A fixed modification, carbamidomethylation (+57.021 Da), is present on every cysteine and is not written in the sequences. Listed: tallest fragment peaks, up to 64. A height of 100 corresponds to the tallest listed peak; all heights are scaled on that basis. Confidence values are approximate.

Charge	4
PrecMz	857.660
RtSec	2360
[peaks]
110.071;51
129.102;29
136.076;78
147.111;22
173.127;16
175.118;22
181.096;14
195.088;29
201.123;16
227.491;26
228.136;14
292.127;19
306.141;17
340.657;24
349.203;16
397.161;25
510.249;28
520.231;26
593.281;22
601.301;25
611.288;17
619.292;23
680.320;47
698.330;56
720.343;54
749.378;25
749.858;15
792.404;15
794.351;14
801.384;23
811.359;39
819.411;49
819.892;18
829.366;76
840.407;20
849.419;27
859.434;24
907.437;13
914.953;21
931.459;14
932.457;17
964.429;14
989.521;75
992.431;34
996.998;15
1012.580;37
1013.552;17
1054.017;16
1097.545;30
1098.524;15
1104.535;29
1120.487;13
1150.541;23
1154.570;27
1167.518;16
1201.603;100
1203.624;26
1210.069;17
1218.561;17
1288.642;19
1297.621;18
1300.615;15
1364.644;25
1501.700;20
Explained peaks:
110.071 Imm-H
136.076 Imm-Y
173.127 internal VT-CO
175.118 y(1)+
195.088 b(2)+
201.123 internal VT
292.127 internal YQ
340.657 b(7)-H2O++
397.161 b(4)+
510.249 b(5)+
520.231 y(4)+
593.281 b(6)-H2O+
601.301 y(11)++
611.288 b(6)+
619.292 y(5)+
680.320 b(7)-H2O+
698.330 b(7)+
720.343 y(6)+
811.359 b(8)-H2O+
819.411 y(7)+
819.892 y(14)++
829.366 b(8)+
931.459 y(16)-H2O++
964.429 a(9)+
989.521 y(9)+
992.431 b(9)+
996.998 y(17)++
1054.017 y(18)++
1097.545 y(19)++
1104.535 y(10)+
1120.487 b(10)+
1154.570 y(20)++
1201.603 y(11)+
1210.069 y(21)-NH3++
1364.644 y(12)+
1501.700 y(13)+
Likeliest peptide: HGMALTSMYQNSNIQIHHYPN(+0.98)GIVTVNCAR
Certainty: 99%
Other candidates: -
Mods: deamidation on N21; Theoretical neutral mass: 3426.6020 Da; Matched intensity: 68%; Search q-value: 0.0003; Residues whose order the peaks leave open: H1-G2, M3-A4, I14-I16, G22-I23, N27-A29

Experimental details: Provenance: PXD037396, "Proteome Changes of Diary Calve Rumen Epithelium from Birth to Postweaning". The specimen is from Bos taurus. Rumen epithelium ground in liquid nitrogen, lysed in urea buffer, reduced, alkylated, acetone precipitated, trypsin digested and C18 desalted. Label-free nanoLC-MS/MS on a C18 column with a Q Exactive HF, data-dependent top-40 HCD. Sample details: strain: Holstein; material: rumen epithelium. The digesting enzyme was trypsin. Acquisition: HCD on Q Exactive HF.